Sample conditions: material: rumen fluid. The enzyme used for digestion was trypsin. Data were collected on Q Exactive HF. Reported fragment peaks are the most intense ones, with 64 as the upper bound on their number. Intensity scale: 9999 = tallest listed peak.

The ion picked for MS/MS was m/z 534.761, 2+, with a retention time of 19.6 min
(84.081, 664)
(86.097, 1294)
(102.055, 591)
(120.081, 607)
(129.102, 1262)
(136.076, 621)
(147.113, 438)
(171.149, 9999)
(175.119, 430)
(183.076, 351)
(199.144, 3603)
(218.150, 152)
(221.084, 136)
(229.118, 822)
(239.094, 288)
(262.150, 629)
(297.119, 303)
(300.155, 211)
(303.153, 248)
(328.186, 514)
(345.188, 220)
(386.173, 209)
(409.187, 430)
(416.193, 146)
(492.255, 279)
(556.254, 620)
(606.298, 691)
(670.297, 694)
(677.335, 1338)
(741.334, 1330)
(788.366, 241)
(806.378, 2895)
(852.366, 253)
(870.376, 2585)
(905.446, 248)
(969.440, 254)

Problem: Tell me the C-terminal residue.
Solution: Arginine, written R.

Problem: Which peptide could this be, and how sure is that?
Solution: VVEANFM(ox)SR
Confidence: high, 99%
Lower-ranked matches: n/a

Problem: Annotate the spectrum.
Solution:
175.119  y1
262.150  y2
409.187  y3
556.254  y4
670.297  y5
741.334  y6
870.376  y7
969.440  y8
199.144  b2
328.186  b3
345.188  y3-CH4SO
492.255  y4-CH4SO
606.298  y5-CH4SO
677.335  y6-CH4SO
806.378  y7-CH4SO
852.366  y7-H2O
905.446  y8-CH4SO
171.149  a2
229.118  int VE
300.155  int VEA
102.055  Imm-E
120.081  Imm-F

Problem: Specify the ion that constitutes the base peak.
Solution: Identity of m/z 171.149: a2 - the first 2 residues (VV), charge 1+, minus CO.